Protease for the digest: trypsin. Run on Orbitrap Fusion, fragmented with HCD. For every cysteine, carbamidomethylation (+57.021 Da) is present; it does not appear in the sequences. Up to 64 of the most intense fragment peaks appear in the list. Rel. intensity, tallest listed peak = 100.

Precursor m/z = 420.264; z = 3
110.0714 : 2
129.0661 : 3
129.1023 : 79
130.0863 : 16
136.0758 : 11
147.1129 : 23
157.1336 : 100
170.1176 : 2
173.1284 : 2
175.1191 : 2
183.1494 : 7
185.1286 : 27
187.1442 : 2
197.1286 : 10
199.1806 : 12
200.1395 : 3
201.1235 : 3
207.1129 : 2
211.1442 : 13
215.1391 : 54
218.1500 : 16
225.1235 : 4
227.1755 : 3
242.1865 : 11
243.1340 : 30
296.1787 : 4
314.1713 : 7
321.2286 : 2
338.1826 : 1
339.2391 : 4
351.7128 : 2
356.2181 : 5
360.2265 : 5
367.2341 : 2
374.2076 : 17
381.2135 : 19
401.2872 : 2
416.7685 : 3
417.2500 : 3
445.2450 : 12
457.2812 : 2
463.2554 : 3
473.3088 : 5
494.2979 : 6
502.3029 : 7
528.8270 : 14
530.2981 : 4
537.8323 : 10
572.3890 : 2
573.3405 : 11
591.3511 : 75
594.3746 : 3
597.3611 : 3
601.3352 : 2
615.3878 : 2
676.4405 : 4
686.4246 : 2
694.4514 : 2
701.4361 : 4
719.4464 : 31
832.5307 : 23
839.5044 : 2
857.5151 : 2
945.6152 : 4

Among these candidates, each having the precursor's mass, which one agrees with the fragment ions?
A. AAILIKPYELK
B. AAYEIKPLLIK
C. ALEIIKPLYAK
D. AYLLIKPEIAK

Best fit: C
Matched b and y ions stand at 3 for A, 3 for B, 16 for C and 3 for D.

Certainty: 0.99
Identified fragments: 147.1129 [y1] | 218.1500 [y2] | 381.2135 [y3] | 494.2979 [y4] | 591.3511 [y5] | 296.1787 [y5^2+] | 719.4464 [y6] | 360.2265 [y6^2+] | 832.5307 [y7] | 416.7685 [y7^2+] | 945.6152 [y8] | 473.3088 [y8^2+] | 537.8323 [y9^2+] | 594.3746 [y10^2+] | 185.1286 [b2] | 314.1713 [b3] | 129.1023 [y1-H2O] | 130.0863 [y1-NH3] | 200.1395 [y2-H2O] | 201.1235 [y2-NH3] | 351.7128 [y6-NH3^2+] | 528.8270 [y9-H2O^2+] | 157.1336 [a2] | 183.1494 [int PL-CO] | 199.1806 [int II-CO] | 211.1442 [int PL] | 215.1391 [int LE-CO] | 225.1235 [int LE-H2O] | 227.1755 [int II] | 242.1865 [int IK] | 243.1340 [int LE] | 339.2391 [int IKP] | 356.2181 [int LEI] | 374.2076 [int PLY] | 445.2450 [int PLYA] | 502.3029 [int KPLY] | 136.0758 [imm(Y)]